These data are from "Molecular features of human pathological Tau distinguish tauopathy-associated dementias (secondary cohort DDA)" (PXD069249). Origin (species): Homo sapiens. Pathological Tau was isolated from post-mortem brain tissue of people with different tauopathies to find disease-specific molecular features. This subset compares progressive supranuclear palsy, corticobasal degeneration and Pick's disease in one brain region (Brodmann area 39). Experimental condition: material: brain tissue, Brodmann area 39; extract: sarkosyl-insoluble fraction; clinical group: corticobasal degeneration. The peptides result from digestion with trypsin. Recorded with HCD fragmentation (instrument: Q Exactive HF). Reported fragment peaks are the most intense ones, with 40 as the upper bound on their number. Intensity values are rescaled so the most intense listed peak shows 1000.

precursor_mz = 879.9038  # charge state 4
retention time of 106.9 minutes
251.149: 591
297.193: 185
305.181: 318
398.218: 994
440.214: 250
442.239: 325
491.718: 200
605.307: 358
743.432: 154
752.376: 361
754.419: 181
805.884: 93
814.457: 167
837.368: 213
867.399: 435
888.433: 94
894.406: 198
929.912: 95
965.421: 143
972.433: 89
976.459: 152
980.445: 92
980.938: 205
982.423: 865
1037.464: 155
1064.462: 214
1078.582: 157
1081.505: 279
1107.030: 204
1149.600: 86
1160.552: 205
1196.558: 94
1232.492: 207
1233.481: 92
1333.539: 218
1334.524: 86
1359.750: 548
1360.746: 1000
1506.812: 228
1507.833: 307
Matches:
- LVIPGGIDTSTHFHQTFM(ox)NATC(triox)VDDFYHGTK [0.25]
- LVIP(ox)GGIDTSTHFHQTFMNATC(triox)VDDFYHGTK [0.15]
Neutral mass: 3515.586 Da
What each peak is (first sequence): y3 = 305.181 | int PGGID = 440.214 | y4 = 442.239 | y8 2+ = 491.718 | y5 = 605.307 | y6 = 752.376 | y7 = 867.399 | y8 = 982.423 | y28 3+ = 1064.462 | y9 = 1081.505 | y10 = 1232.492 | y11 = 1333.539